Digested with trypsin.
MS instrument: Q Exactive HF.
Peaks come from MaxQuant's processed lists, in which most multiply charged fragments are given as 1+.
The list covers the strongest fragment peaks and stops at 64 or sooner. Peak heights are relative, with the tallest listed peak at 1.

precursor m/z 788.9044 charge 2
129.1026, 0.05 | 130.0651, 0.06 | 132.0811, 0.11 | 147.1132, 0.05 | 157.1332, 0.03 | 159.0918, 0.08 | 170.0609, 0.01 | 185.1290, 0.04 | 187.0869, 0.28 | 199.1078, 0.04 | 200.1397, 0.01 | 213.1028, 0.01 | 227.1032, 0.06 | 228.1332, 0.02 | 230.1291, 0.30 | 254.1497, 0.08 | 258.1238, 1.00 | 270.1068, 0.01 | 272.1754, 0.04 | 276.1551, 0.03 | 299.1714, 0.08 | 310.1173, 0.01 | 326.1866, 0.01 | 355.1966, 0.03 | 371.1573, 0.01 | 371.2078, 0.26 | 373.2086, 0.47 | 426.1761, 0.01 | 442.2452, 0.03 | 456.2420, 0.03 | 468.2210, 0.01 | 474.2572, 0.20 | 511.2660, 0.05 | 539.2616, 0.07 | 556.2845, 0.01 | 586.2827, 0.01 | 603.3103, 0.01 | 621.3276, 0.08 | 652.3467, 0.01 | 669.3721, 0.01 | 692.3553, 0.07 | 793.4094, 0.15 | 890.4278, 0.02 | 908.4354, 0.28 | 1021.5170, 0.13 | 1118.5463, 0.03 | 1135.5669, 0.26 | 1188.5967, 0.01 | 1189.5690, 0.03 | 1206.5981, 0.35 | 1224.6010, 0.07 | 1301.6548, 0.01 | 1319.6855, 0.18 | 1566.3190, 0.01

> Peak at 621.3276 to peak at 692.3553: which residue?
The match is alanine (A): gap 71.0277, residue mass 71.0371.

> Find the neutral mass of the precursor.
It is 1575.794 Da, since (m/z − 1.00728) × 2 gives that value.

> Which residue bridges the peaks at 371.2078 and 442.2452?
Taking the difference yields 71.0374, in agreement with alanine (A), residue mass 71.0371.

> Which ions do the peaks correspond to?
147.1132 y1 +K
276.1551 y2 +E
373.2086 y3 +P
474.2572 y4 +T
621.3276 y5 +F
692.3553 y6 +A
793.4094 y7 +T
908.4354 y8 +D
1021.5170 y9 +L
511.2660 y9^2+
1135.5669 y10 +N
1206.5981 y11 +A
1319.6855 y12 +L
258.1238 b2 +AW
371.2078 b3 +L
442.2452 b4 +A
556.2845 b5 +N
669.3721 b6 +L
1301.6548 b12
129.1026 y1-H2O
355.1966 y3-H2O
456.2420 y4-H2O
603.3103 y5-H2O
890.4278 y8-H2O
1118.5463 y10-NH3
1188.5967 y11-H2O
1189.5690 y11-NH3
539.2616 b5-NH3
652.3467 b6-NH3
230.1291 a2
157.1332 int. LA-CO
185.1290 int. LA
199.1078 int. TP
200.1397 int. NL-CO
227.1032 int. PE
228.1332 int. NL
299.1714 int. LAN
159.0918 imm W

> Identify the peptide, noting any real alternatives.
AWLANLDTAFTPEK - 99%

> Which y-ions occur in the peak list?
y1, y2, y3, y4, y5, y6, y7, y8, y9, y10, y11 and y12.